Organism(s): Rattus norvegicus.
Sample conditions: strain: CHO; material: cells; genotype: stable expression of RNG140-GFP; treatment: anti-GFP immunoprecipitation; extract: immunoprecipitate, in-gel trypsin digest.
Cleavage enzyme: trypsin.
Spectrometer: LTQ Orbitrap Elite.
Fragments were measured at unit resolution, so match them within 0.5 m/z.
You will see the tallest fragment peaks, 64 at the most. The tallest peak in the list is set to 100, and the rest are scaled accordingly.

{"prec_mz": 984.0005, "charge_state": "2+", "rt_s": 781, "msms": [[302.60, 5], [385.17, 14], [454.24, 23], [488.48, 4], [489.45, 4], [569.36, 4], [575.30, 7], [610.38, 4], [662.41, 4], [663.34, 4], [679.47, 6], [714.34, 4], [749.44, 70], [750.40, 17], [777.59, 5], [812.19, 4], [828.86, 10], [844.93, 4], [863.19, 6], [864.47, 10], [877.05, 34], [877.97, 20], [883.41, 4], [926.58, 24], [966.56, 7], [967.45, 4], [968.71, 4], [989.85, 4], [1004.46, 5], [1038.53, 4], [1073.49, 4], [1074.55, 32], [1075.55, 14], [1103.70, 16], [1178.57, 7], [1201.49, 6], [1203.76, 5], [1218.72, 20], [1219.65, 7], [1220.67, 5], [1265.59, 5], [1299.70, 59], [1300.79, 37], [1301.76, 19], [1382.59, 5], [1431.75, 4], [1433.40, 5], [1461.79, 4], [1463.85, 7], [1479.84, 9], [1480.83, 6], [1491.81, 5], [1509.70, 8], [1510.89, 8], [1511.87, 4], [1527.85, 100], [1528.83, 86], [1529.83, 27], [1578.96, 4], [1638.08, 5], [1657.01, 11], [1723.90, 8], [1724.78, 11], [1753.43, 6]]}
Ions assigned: 488.48 (y4); 575.30 (y5 +S); 662.41 (y6 +S); 749.44 (y7 +S); 864.47 (y8 +D); 489.45 (y9^2 +I); 1074.55 (y10 +P); 1299.70 (y12 +PQ); 1527.85 (y14 +PM); 828.86 (y15^2 +K); 877.05 (y16^2 +P); 926.58 (y17^2 +V); 1103.70 (b10); 1218.72 (b11 +D); 1479.84 (b14 +SSS); 1723.90 (b16 +PF); 1461.79 (b14-H2O); 750.40 (y7+i); 1075.55 (y10+i); 1219.65 (b11+i); 1300.79 (y12+i); 1480.83 (b14+i); 1528.83 (y14+i)
First choice: DVPKPMPQPIDSSSPFPK
Probability correct: 0.99
Runners-up: none
Modified residues: none; Explained intensity: 66%; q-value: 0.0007; Protein: Caprin family member 2 (Caprin2, A0ABK0M449); Location: 592-609; Residues the ladder does not order: P5-M6, P7-Q8, P15-F16, P17-K18